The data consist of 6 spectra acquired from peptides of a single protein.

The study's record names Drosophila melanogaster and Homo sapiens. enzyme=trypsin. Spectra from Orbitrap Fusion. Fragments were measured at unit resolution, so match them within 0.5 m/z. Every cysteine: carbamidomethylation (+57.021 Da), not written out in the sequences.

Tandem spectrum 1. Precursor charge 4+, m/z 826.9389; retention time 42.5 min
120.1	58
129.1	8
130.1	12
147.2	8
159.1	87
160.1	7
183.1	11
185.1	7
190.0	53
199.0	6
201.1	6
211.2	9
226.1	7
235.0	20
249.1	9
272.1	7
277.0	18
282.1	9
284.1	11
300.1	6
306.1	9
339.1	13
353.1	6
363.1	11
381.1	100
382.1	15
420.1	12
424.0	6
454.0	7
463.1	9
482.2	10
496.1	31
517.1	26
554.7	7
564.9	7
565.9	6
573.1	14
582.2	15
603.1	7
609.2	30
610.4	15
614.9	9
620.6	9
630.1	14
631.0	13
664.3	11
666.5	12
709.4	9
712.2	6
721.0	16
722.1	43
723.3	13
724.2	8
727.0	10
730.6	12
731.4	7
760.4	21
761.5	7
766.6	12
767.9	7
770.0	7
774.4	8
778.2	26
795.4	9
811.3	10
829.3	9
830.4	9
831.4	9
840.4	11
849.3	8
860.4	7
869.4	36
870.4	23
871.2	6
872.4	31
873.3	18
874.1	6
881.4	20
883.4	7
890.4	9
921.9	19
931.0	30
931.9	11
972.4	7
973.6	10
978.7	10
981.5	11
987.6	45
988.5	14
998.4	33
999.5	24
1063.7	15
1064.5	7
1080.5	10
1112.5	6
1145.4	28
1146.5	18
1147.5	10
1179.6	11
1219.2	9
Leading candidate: (ac)-M(ox)DDPLKPKPVPLAAETVLWFEFLLDPHK
Confidence: secure, 99%
Annotated peaks:
immonium F	120.1
y1	147.2
immonium W	159.1
b1	190.0
a2	277.0
y2	284.1
y3-18	363.1
y3	381.1
y3 iso1	382.1
b3	420.1
y4	496.1
b4	517.1
y5	609.2
y5 iso1	610.4
b5	630.1
y6	722.1
y6 iso1	723.3
b14^2	766.6
b15^2	831.4
y7	869.4
y7 iso1	870.4
b16-18^2	872.4
b16^2	881.4
b17-18^2	921.9
b17^2	931.0
b18^2	987.6
y8	998.4
y8 iso1	999.5
y18^2	1063.7
b9 or b19^2	1080.5
y9	1145.4
y9 iso1	1146.5
b10	1179.6

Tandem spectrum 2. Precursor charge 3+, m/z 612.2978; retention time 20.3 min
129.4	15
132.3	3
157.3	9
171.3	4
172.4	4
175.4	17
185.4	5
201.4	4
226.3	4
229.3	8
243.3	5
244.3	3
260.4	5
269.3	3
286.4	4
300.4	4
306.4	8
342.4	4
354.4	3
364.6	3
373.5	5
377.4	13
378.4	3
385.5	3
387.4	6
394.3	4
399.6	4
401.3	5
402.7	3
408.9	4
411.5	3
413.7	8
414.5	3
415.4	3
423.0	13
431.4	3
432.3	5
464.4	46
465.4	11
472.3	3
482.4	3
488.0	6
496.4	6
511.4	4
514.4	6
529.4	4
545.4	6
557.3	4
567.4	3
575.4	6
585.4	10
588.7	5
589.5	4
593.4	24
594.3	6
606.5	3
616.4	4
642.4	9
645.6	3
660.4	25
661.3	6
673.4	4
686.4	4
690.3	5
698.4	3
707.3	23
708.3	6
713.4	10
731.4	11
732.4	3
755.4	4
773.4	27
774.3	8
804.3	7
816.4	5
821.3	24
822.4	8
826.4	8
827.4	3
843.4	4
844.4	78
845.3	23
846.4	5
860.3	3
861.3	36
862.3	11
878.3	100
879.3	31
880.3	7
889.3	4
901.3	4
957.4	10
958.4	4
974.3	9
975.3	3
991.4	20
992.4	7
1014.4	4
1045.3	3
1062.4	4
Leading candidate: MKGDLDLAIGNNESAMR
Confidence: secure, 99%
Annotated peaks:
y1	175.4
y2	306.4
y3	377.4
y3 iso1	378.4
b8^2	423.0
b4	432.3
y4	464.4
y4 iso1	465.4
b5	545.4
y5	593.4
y5 iso1	594.3
b6-18	642.4
b6	660.4
b6 iso1	661.3
y6	707.3
y6 iso1	708.3
b7	773.4
b7 iso1	774.3
y7	821.3
y7 iso1	822.4
b8	844.4
b8 iso1	845.3
y8	878.3
y8 iso1	879.3
b9	957.4
b9 iso1	958.4
y9	991.4
y9 iso1	992.4
b10	1014.4

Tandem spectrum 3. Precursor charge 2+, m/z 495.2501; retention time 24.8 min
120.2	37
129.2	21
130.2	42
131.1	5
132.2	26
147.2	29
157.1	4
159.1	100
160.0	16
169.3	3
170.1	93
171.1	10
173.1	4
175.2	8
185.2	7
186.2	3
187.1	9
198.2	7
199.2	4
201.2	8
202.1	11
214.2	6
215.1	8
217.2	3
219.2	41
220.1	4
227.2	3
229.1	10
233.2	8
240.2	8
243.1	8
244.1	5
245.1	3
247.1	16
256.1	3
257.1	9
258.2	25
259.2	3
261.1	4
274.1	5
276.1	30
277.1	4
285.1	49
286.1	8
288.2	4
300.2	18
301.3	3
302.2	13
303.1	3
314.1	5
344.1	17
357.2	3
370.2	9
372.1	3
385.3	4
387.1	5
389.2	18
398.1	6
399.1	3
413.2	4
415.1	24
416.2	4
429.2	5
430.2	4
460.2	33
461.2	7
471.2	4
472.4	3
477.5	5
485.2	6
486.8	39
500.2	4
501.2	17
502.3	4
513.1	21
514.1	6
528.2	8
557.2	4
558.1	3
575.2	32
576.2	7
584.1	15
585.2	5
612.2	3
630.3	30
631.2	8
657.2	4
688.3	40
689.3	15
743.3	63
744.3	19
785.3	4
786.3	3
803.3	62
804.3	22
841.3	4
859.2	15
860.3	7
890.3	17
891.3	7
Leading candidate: WDLDALEK
Confidence: secure, 99%
Annotated peaks:
y1	147.2
y2-18	258.2
a2	274.1
y2	276.1
b2	302.2
y3-17	372.1
a3	387.1
y3	389.2
b3	415.1
b3 iso1	416.2
y4	460.2
y4 iso1	461.2
y5	575.2
y5 iso1	576.2
y6	688.3
y6 iso1	689.3
y7	803.3
y7 iso1	804.3

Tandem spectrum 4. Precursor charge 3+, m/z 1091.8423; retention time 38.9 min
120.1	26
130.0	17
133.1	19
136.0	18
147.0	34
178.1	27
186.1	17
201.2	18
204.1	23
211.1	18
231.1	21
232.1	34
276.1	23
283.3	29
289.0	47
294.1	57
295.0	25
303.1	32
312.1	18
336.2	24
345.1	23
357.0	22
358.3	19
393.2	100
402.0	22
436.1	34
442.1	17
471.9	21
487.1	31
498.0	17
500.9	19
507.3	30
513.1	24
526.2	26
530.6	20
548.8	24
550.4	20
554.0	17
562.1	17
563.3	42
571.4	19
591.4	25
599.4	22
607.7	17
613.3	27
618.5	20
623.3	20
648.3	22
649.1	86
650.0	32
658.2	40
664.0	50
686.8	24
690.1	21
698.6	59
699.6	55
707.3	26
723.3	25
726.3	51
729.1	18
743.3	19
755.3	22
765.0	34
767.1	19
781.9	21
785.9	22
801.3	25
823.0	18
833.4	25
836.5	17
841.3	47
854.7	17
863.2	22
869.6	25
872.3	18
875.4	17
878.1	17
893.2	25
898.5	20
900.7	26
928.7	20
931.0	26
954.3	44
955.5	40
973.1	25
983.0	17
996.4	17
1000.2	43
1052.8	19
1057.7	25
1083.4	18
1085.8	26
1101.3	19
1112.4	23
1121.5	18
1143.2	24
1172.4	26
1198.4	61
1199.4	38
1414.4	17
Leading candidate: CAANLGCHMQATVLCQFLDEIDYGIVFK
Confidence: secure, 99%
Annotated peaks:
immonium F	120.1
y1-17	130.0
a1	133.1
immonium Y	136.0
y1	147.0
a2	204.1
b2	232.1
y2-18	276.1
y2	294.1
b3	303.1
y3	393.2
b5-17	513.1
y5	563.3
b11^2	607.7
b12^2	658.2
y6	726.3
b7-18	729.1
y7	841.3
y8	954.3
b17-18^2	973.1
y9	1083.4
y10	1198.4
y10 iso1	1199.4
b13	1414.4

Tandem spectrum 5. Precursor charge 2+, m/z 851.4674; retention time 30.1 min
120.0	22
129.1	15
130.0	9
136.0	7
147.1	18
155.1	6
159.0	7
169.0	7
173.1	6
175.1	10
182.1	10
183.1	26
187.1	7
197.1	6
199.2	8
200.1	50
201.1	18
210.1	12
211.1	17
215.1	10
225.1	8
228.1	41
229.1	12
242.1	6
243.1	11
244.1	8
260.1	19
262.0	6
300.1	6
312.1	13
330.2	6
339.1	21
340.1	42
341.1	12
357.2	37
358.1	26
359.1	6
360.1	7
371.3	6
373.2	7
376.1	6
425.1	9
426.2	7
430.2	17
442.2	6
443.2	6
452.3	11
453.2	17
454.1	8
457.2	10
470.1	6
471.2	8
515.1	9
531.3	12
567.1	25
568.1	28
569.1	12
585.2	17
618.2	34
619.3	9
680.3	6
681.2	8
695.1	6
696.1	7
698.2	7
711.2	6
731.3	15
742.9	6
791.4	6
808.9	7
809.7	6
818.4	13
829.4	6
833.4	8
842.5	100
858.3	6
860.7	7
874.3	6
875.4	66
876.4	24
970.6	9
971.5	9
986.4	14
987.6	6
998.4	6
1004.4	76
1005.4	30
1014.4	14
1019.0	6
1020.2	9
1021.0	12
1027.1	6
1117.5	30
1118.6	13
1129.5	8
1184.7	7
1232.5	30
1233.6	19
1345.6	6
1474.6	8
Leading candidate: QVELDIEGSISTGILK
Confidence: secure, 99%
Annotated peaks:
y1-18	129.1
y1	147.1
a2	200.1
b2-18	210.1
b2-17	211.1
b2	228.1
y2-18	242.1
y2-17	243.1
y2	260.1
b3-18	339.1
b3-17	340.1
b3	357.2
y3	373.2
y4	430.2
a4	442.2
b4-17	453.2
b4	470.1
y5	531.3
b5-18	567.1
b5-17	568.1
b5-17 iso1	569.1
b5	585.2
y6	618.2
y6 iso1	619.3
b6-18	680.3
b6-17	681.2
b6	698.2
y7	731.3
y8	818.4
precursor-18^2	842.5
y9	875.4
y9 iso1	876.4
y10-18	986.4
y10-18 iso1	987.6
y10	1004.4
y10 iso1	1005.4
y11	1117.5
y11 iso1	1118.6
y12	1232.5
y12 iso1	1233.6
y13	1345.6
y14	1474.6

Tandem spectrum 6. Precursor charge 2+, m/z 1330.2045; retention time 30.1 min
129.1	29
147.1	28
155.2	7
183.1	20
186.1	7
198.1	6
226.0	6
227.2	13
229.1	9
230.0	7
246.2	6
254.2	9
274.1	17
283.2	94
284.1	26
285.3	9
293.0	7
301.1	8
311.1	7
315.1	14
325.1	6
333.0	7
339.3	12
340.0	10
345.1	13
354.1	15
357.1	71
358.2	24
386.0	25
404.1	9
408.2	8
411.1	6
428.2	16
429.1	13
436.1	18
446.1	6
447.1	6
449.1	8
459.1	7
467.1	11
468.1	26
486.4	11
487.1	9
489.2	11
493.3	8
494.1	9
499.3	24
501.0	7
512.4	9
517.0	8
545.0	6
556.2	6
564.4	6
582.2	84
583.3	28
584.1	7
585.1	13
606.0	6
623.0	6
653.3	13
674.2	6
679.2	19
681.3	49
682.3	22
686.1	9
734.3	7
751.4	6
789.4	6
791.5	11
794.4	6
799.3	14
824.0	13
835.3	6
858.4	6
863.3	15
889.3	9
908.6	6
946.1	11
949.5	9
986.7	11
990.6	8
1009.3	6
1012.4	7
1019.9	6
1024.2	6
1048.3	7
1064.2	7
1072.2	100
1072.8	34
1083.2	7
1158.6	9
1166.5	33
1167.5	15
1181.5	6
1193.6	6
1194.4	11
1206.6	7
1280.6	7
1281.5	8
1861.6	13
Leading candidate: LCATAPGKPLWAINPSWDVPQPLK
Confidence: secure, 99%
Annotated peaks:
y1-18	129.1
y1	147.1
a2	246.2
b2	274.1
b3	345.1
y3	357.1
y3 iso1	358.2
b4-18	428.2
b4	446.1
y4-18	467.1
y4-17	468.1
a5	489.2
b5-18	499.3
b5	517.0
y5-18	564.4
y5	582.2
y5 iso1	583.3
b7-18	653.3
y6	681.3
y6 iso1	682.3
b8	799.3
y19^2	1072.2
y21^2	1158.6
y10	1166.5
y22^2	1193.6
y11	1280.6

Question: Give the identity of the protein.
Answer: Integrator complex subunit 8 (IntS8, A1ZAK1, Drosophila melanogaster).

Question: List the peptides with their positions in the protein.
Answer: MDDPLKPKPVPLAAETVLWFEFLLDPHK (1-28), WDLDALEK (136-143), QVELDIEGSISTGILK (385-400), LCATAPGKPLWAINPSWDVPQPLK (554-577), MKGDLDLAIGNNESAMR (847-863), CAANLGCHMQATVLCQFLDEIDYGIVFK (896-923).

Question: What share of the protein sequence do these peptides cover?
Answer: The coverage comes to 121 of 1007 residues, or 12%.